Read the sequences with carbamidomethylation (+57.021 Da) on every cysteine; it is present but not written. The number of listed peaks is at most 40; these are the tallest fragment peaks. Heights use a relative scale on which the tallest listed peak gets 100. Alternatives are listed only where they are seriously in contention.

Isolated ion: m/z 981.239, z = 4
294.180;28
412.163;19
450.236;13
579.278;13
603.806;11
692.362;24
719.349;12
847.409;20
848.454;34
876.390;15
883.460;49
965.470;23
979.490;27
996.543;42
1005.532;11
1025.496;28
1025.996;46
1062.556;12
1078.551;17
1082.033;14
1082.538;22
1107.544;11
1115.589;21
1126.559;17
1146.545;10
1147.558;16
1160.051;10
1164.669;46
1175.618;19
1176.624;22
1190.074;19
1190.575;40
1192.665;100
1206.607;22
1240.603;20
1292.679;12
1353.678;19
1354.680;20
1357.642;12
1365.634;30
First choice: AGRPVSLSDLPVPPGCPPLQGSEGGQQNFMGVLETAMK [90%]
Modifications: only the fixed ones; Theoretical neutral mass: 3920.9223 Da; Intensity explained: 50%; Backbone bonds with an ion: 11 of 37; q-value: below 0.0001; Source protein: Coiled-coil and C2 domain-containing protein 1B (CC2D1A, A0A671TME7); Residues: 416-453; Species: Sparus aurata; Observed mass: 3920.927 Da; Order not fixed by the main ion series: A1-D9, P11-V12, P13-C16, P17-Q27, G31-V32, T35-K38
Peaks accounted for:
- 450.236: y4
- 579.278: y5
- 692.362: y6
- 848.454: y8
- 979.490: y9
- 1126.559: y10
- 1240.603: y11
- 1160.051: y22^2+
- 1365.634: y26^2+
- 883.460: b9
- 996.543: b10
- 1192.665: b12
- 1164.669: a12
- 294.180: internal PVP
- 412.163: internal PPGC

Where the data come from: The sample was obtained from Sparus aurata. The sample was digested using trypsin. Run on Q Exactive.